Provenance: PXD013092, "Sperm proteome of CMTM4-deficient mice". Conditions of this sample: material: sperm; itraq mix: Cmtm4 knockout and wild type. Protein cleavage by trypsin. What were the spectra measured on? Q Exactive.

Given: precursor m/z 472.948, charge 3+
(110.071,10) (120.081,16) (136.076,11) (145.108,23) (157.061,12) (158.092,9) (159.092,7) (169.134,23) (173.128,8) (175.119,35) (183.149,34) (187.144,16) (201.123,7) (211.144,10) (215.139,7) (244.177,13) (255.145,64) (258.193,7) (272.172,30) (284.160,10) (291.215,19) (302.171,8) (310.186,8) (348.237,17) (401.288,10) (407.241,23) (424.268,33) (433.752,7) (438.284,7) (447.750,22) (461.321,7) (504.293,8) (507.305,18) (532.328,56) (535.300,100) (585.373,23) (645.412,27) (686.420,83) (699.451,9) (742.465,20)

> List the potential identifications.
[iTRAQ4plex]-VYQPVTISIPR
Reliability: 99%
Next best: none found

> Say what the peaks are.
136.076 is imm Y, 145.108 is cleaved tag, 158.092 is y1-NH3, 173.128 is internal-VT-CO, 175.119 is y1, 183.149 is internal-IP-CO, 187.144 is internal-TI-CO, 201.123 is internal-VT, 211.144 is internal-IP, 215.139 is internal-TI, 244.177 is b1, 255.145 is y2-NH3, 272.172 is y2, 284.160 is internal-TIS-H2O, 302.171 is internal-TIS, 407.241 is b2, 507.305 is a3, 535.300 is b3, 585.373 is y5, 686.420 is y6

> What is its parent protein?
Dynein axonemal heavy chain 3 (Dnah3, Q8BW94), residues 100 to 110.

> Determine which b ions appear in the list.
b1, b2 and b3.

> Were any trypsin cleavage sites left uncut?
The peptide contains none.

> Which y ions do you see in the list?
y1, y2, y5 and y6.